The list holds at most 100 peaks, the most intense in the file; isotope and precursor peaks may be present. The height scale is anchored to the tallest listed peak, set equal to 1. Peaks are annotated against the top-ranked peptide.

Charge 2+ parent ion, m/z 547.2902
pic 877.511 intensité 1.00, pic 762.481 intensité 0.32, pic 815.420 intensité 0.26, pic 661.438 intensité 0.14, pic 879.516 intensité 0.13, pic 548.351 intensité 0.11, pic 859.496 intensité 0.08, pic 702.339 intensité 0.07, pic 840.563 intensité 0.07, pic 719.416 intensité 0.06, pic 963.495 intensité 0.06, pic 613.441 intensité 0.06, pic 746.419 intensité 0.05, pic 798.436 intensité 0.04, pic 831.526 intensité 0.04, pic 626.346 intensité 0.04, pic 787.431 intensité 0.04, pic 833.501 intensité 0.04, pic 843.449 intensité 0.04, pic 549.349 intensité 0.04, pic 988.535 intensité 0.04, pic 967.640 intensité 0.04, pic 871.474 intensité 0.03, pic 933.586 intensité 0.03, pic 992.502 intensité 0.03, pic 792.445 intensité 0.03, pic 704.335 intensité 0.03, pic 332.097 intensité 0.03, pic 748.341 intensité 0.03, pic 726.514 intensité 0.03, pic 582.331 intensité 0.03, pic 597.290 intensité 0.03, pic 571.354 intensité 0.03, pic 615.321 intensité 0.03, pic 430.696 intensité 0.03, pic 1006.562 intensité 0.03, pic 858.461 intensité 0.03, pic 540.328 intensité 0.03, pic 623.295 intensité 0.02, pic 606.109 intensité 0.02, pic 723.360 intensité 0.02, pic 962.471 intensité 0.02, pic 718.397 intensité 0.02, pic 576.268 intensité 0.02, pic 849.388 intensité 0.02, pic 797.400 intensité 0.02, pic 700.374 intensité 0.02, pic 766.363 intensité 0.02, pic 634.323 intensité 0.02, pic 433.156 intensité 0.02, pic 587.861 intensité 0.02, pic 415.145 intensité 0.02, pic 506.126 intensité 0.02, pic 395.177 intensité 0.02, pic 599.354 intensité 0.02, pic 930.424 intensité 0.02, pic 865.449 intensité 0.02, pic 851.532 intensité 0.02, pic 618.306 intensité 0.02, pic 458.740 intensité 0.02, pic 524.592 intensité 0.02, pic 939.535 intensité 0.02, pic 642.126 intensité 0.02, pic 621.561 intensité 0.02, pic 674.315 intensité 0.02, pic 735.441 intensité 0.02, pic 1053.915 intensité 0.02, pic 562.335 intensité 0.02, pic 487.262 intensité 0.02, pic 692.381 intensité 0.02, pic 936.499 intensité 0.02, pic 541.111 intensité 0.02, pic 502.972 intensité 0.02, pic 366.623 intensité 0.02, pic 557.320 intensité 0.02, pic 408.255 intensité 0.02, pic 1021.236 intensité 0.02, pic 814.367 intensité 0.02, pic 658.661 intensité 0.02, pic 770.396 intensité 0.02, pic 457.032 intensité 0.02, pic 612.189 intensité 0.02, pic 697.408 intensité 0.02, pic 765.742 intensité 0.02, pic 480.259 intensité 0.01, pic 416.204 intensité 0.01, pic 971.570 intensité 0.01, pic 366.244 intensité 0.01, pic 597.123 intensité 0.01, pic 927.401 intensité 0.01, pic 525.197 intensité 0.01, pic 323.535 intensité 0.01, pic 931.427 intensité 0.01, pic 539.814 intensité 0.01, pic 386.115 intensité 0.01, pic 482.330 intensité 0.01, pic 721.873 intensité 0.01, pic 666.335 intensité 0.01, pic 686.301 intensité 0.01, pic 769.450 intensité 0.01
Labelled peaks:
- b4-H2O, 415.145
- b4, 433.156
- y5, 661.438
- b6, 702.339
- y6, 762.481
- a7, 787.431
- b7-H2O, 797.400
- b7, 815.420
- y7-H2O, 859.496
- y7, 877.511
- b8, 962.471
- y8-H2O, 988.535
- y8, 1006.562
Rank 1: SEDTIRLFL
Estimated probability: 0.99
Chemical formula: C49H80N12O16
Theoretical neutral mass: 1092.5815 Da
Precursor error: -14.3 ppm
Share of listed intensity explained: 48%
Backbone bonds with an ion: 7 of 8
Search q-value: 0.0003
Taxon: Homo sapiens
Order not fixed by the main ion series: I5-R6

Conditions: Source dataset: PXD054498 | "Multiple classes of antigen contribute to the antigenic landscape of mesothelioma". Origin (species): Homo sapiens. Was there a digestion step? No, the peptides were measured without protease treatment. The mass spectrometer was Bruker Daltonics timsTOF series.